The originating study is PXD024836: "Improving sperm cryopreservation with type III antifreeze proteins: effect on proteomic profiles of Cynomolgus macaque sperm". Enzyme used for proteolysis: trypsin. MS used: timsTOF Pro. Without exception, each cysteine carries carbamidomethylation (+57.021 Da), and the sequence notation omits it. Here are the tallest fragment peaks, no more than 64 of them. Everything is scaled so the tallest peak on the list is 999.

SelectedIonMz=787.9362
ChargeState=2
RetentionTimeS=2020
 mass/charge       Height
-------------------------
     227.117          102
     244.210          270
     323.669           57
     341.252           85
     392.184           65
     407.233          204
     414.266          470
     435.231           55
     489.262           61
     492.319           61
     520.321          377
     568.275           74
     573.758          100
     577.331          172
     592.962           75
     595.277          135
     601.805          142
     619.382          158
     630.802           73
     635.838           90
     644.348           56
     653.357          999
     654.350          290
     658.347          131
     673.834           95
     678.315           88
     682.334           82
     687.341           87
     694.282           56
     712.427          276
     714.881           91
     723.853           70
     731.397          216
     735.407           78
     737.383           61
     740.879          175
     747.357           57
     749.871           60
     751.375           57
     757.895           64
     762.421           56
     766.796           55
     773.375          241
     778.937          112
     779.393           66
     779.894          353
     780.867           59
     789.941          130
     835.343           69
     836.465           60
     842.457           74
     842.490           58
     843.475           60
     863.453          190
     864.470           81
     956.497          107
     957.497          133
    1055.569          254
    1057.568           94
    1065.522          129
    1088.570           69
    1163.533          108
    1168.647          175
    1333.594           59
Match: [+27.9949]-LKHLVDEPQNLIK
Estimated probability: 80%
Close rivals: none
Measured neutral mass: 1573.858 Da
Peak labels:
407.233 b3
520.321 b4
601.805 b10^2
619.382 b5
644.348 y11-H2O^2
653.357 y11^2
658.347 b11^2
712.427 y6
714.881 b12^2
778.937 precursor-H2O^2
863.453 b7
956.497 y8
1055.569 y9
1088.570 b9
1168.647 y10